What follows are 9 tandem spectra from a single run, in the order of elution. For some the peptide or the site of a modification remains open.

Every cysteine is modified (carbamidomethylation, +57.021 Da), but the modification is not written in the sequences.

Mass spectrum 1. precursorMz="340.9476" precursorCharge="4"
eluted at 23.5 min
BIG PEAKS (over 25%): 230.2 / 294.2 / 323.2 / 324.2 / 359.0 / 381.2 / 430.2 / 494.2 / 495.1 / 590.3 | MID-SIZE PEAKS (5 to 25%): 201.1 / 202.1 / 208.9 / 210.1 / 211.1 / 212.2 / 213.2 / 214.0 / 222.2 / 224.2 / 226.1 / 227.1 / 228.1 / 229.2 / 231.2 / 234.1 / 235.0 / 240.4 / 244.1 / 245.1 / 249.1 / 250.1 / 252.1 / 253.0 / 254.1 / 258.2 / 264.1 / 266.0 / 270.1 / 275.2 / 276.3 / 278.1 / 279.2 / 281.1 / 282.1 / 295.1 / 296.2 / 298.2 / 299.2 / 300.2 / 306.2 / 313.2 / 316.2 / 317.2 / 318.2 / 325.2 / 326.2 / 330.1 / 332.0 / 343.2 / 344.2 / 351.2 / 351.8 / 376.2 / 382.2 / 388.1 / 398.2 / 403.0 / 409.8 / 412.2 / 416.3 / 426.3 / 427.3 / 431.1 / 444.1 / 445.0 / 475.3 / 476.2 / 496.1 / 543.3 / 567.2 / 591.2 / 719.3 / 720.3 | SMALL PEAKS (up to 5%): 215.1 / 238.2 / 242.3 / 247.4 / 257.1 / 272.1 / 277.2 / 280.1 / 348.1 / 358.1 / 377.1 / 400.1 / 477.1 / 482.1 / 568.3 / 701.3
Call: KVDTVVEDVTKK 99%
Modified residues: none; Calculated monoisotopic mass: 1359.7609 Da; Precursor neutral mass: 1359.761 Da
Peak annotations:
- b2-H2O+, 210.1
- b2+, 228.1
- y2+, 275.2
- b3+, 343.2
- y3-H2O+, 358.1
- y3+, 376.2
- y7++, 409.8
- b4+, 444.1
- b4+ isotope, 445.0
- y4+, 475.3
- b5+, 543.3
- y5+, 590.3
- y5+ isotope, 591.2
- y6+, 719.3
- y6+ isotope, 720.3

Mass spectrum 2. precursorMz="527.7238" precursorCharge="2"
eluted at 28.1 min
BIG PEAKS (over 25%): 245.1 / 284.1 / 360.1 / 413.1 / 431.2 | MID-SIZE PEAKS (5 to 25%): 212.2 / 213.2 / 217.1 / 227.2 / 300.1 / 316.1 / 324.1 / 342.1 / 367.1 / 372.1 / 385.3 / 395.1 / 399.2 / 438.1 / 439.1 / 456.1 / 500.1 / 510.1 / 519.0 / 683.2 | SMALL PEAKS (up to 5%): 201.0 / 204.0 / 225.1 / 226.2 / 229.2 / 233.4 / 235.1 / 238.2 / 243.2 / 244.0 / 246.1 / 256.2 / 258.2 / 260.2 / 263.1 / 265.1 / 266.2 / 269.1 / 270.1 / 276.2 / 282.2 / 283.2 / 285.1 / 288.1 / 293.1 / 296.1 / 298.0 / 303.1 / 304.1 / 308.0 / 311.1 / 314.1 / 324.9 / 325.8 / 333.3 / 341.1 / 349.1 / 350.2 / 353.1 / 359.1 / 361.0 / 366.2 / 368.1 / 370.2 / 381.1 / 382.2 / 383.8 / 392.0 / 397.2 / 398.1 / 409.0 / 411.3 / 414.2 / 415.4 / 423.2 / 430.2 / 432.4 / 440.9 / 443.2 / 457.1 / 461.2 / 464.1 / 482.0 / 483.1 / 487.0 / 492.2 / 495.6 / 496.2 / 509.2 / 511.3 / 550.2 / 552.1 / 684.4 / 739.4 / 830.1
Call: [-17.0265]-QLM[+15.9949]DEYEK 90%
Modified residues: cyclisation to pyroglutamate on the N-terminus and oxidation on M3; Calculated monoisotopic mass: 1053.4325 Da; Precursor neutral mass: 1053.433 Da
Peak annotations:
- b2+, 225.1
- y5++, 342.1
- b3+, 372.1
- y3+, 439.1
- y5+, 683.2
- y5+ isotope, 684.4

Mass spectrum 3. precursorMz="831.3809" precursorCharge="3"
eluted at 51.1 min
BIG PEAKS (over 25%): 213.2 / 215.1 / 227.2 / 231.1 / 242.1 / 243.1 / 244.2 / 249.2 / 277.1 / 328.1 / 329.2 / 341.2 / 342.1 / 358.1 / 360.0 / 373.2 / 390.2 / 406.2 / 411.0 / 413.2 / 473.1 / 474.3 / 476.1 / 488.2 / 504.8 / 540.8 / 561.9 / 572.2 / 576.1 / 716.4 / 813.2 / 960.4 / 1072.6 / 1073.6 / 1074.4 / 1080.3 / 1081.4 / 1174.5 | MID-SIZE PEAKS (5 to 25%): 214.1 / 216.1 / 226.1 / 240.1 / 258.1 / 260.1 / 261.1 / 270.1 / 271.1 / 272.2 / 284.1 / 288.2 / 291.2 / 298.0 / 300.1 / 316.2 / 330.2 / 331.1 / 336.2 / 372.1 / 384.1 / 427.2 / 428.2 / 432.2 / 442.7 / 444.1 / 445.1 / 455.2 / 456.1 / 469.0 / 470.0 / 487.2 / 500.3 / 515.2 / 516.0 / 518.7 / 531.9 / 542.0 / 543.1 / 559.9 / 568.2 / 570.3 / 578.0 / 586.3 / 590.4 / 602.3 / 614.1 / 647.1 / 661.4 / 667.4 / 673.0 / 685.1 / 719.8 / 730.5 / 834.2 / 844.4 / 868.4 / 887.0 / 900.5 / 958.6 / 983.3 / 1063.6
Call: LYMSVDM[+15.9949]EGISGLPDDTFVDSGK 75%; LYM[+15.9949]SVDMEGISGLPDDTFVDSGK 15%
The fragments leave the site open.
Precursor neutral mass: 2491.121 Da
Peak annotations, taking the likeliest candidate:
- a2+, 249.2
- b2+, 277.1
- y3+, 291.2
- b3-H2O+, 390.2
- y4+, 406.2
- y5-H2O+, 487.2
- y10++, 540.8
- y8+, 868.4
- y9+, 983.3
- y10+, 1080.3
- y10+ isotope, 1081.4

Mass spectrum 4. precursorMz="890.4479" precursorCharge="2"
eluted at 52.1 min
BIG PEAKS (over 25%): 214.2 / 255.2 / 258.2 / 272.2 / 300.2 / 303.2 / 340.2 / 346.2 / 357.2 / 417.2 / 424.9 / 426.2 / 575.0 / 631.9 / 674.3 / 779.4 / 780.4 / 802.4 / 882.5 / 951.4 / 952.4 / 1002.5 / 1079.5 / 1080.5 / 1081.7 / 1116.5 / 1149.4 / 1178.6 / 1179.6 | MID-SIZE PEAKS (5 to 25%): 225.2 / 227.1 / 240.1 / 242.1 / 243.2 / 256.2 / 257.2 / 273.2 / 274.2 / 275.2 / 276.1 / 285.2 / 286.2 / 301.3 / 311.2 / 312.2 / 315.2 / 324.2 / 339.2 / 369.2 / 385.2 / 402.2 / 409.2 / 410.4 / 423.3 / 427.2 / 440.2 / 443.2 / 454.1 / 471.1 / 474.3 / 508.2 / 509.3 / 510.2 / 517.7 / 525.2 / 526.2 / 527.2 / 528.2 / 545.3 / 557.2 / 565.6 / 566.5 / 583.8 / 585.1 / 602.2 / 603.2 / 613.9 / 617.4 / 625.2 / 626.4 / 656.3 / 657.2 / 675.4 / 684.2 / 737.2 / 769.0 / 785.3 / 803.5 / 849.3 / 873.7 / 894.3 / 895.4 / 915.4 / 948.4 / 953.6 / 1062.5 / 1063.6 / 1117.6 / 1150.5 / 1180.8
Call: WLGNMVQGDFGTSIVR 99%
Modified residues: none; Calculated monoisotopic mass: 1778.8774 Da; Precursor neutral mass: 1778.881 Da
Peak annotations:
- a2+, 272.2
- b3+, 357.2
- y3-H2O+, 369.2
- b4-NH3+, 454.1
- b4+, 471.1
- y4+, 474.3
- b5-NH3+, 585.1
- b5+, 602.2
- b6-NH3+, 684.2
- y7+, 779.4
- y8+, 894.3
- y9+, 951.4
- y10+, 1079.5
- y11+, 1178.6

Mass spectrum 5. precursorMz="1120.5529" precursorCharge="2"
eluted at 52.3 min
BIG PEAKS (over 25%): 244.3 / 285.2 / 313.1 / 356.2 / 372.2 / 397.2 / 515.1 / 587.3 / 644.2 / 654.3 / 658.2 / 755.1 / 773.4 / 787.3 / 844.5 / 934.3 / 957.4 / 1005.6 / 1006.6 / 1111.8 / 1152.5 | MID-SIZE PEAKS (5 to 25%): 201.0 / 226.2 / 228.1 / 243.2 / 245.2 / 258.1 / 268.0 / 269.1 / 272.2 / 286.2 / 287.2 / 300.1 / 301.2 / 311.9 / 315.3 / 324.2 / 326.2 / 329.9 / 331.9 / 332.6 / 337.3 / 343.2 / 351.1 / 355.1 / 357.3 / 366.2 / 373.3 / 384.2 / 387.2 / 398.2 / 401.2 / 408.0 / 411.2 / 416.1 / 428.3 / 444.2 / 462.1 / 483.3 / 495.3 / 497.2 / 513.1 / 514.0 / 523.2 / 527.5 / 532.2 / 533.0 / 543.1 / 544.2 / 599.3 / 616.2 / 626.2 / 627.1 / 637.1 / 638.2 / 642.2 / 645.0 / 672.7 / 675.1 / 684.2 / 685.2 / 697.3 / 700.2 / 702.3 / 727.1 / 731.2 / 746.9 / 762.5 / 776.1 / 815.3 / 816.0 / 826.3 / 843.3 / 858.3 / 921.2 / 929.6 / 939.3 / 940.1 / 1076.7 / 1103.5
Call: AAGLSDEEAIMFAFEANTKPK 99%
Modified residues: none; Calculated monoisotopic mass: 2239.0831 Da; Precursor neutral mass: 2239.091 Da
Peak annotations:
- y2+, 244.3
- b4+, 313.1
- y3-NH3+, 355.1
- y3+, 372.2
- b6-H2O+, 497.2
- b6+, 515.1
- y5+, 587.3
- a7+, 616.2
- b7-H2O+, 626.2
- b7+, 644.2
- b7+ isotope, 645.0
- y6+, 658.2
- b8+, 773.4
- y7+, 787.3
- b9-H2O+, 826.3
- b9+, 844.5
- y8+, 934.3
- b10+, 957.4
- y9+, 1005.6
- y9+ isotope, 1006.6
- prec-H2O++, 1111.8
- y10+, 1152.5

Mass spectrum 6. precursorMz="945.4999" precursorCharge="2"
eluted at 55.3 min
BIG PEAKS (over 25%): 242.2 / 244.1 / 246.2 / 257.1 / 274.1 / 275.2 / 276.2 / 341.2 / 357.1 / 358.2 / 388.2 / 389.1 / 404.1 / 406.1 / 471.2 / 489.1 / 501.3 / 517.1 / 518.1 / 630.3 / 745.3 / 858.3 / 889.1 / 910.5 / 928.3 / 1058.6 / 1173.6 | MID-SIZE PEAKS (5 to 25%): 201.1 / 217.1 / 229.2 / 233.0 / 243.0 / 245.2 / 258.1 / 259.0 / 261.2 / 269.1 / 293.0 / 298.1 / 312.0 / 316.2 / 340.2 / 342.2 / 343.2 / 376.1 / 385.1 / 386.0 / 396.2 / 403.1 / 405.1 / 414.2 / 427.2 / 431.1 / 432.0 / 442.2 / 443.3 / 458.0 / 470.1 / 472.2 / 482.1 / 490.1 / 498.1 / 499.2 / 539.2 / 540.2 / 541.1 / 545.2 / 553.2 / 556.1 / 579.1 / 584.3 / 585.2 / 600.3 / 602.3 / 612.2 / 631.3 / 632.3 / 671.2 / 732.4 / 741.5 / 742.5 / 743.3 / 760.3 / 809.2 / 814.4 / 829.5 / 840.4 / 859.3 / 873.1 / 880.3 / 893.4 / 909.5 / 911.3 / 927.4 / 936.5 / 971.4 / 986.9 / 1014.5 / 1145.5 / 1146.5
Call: ICDQISDSILDEILKK 99%
Modified residues: only the fixed ones; Calculated monoisotopic mass: 1888.9816 Da; Precursor neutral mass: 1888.985 Da
Peak annotations:
- a2+, 246.2
- b2+, 274.1
- y3+, 388.2
- b3+, 389.1
- y4+, 501.3
- b4+, 517.1
- b4+ isotope, 518.1
- b5-H2O+, 612.2
- y5+, 630.3
- y5+ isotope, 631.3
- y6+, 745.3
- y15++, 889.1
- prec-H2O++, 936.5
- y8+, 971.4
- y9+, 1058.6
- b10+, 1145.5
- b10+ isotope, 1146.5
- y10+, 1173.6

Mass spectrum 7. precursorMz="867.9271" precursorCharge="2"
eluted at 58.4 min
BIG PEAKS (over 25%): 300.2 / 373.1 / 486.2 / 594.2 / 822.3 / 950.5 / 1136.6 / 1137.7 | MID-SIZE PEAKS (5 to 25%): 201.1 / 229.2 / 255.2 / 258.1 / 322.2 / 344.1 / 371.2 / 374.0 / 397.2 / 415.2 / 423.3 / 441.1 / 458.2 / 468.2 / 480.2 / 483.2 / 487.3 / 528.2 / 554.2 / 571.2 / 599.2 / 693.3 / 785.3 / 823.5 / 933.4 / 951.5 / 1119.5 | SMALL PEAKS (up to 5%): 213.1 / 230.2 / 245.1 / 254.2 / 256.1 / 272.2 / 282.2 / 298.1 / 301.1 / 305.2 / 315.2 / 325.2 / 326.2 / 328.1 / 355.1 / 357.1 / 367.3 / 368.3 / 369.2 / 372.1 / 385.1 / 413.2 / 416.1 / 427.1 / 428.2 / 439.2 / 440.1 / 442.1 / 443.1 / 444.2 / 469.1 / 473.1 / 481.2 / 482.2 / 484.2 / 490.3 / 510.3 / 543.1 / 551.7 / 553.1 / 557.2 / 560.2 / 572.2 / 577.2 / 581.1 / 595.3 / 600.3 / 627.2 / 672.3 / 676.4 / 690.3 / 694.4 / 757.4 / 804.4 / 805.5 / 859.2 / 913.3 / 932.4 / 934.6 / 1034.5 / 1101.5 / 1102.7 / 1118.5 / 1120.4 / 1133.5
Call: ADIDALWQEVNGTFR 99%
Modified residues: none; Calculated monoisotopic mass: 1733.8373 Da; Precursor neutral mass: 1733.840 Da
Peak annotations:
- a3+, 272.2
- b3-H2O+, 282.2
- b3+, 300.2
- y2+, 322.2
- b4-H2O+, 397.2
- b4+, 415.2
- b4+ isotope, 416.1
- y3+, 423.3
- a5+, 458.2
- b5-H2O+, 468.2
- b5-H2O+ isotope, 469.1
- y4+, 480.2
- y4+ isotope, 481.2
- b5+, 486.2
- b5+ isotope, 487.3
- y5+, 594.2
- y5+ isotope, 595.3
- b6+, 599.2
- b6+ isotope, 600.3
- y6-NH3+, 676.4
- y6+, 693.3
- y6+ isotope, 694.4
- b7+, 785.3
- y7-H2O+, 804.4
- y7-H2O+ isotope, 805.5
- y7+, 822.3
- y7+ isotope, 823.5
- y8-NH3+, 933.4
- y8-NH3+ isotope, 934.6
- y8+, 950.5
- y8+ isotope, 951.5
- y9-H2O+, 1118.5
- y9-NH3+, 1119.5
- y9-NH3+ isotope, 1120.4
- y9+, 1136.6
- y9+ isotope, 1137.7

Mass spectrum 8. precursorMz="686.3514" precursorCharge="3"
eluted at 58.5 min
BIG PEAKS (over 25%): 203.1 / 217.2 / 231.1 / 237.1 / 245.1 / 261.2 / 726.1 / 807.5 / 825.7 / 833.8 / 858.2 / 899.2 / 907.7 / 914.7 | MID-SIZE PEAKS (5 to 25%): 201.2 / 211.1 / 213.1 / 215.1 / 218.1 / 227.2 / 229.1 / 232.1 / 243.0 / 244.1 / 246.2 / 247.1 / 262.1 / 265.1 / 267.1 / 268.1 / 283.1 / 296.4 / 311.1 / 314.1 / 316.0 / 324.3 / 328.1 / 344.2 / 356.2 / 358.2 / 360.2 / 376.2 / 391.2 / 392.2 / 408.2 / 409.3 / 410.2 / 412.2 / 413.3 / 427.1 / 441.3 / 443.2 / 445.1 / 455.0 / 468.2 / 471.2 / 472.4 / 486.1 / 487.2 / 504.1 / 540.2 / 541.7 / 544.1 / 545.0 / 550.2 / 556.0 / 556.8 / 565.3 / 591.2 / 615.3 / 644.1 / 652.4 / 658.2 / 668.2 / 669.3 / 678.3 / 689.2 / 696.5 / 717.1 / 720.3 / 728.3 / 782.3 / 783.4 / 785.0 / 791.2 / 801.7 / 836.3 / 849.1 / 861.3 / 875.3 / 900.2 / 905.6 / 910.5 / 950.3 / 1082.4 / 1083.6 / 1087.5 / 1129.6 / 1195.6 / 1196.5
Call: LMFPILM[+15.9949]LTAKDEEFDK 80%; LM[+15.9949]FPILMLTAKDEEFDK 15%
The fragments leave the site open.
Precursor neutral mass: 2056.032 Da
Peak annotations, taking the likeliest candidate:
- a2+, 217.2
- b2+, 245.1
- y3+, 409.3
- b4-H2O+, 471.2
- y9++, 541.7
- y12++, 728.3
- y6+, 782.3
- y13++, 785.0
- y14++, 833.8
- y7+, 910.5
- y9+, 1082.4
- y9+ isotope, 1083.6
- y10+, 1195.6

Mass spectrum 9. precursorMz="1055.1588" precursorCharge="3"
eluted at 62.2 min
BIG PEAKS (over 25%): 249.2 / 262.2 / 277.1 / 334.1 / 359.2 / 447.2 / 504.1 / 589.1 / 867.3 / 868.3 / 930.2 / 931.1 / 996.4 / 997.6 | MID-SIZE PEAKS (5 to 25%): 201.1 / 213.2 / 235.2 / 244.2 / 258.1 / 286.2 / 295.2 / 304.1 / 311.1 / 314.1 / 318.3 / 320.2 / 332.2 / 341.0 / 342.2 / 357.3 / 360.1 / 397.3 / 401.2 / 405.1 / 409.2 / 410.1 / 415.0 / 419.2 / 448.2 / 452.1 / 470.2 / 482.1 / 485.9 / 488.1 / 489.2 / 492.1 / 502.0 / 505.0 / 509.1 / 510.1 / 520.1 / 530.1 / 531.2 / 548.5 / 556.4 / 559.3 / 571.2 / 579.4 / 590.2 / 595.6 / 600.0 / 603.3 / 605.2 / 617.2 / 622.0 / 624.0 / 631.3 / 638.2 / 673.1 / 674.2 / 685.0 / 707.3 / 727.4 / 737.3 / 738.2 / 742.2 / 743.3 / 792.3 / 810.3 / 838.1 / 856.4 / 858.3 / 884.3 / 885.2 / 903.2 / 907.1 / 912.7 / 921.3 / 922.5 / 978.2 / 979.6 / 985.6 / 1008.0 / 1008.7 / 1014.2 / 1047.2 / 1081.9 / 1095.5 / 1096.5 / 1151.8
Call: YIGIM[+15.9949]M[+15.9949]NFFGVPSFDGIFVEGHNAEPDK 99%
Modified residues: oxidation on M5 and oxidation on M6; Calculated monoisotopic mass: 3162.4467 Da; Precursor neutral mass: 3162.455 Da
Peak annotations:
- a2+, 249.2
- y2+, 262.2
- b2+, 277.1
- b3+, 334.1
- y3+, 359.2
- y3+ isotope, 360.1
- b4+, 447.2
- b4+ isotope, 448.2
- y4-H2O+, 470.2
- y4+, 488.1
- y5+, 559.3
- y7-H2O+, 792.3
- y7+, 810.3
- y15++, 838.1
- y8+, 867.3
- y17++, 930.2
- y18++, 979.6
- y9+, 996.4
- y19++, 1008.0
- y10+, 1095.5

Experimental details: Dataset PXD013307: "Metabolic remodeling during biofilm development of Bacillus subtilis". Material from Bacillus subtilis subsp. subtilis NCIB 3610 = ATCC 6051 = DSM 10 was analysed. Recorded for this sample: strain: NCIB 3610; material: pellicle biofilm cells; time: 32 h. Protease for the digest: trypsin. Fragmentation | HCD. Low-resolution MS/MS; allow 0.5 m/z on fragment masses.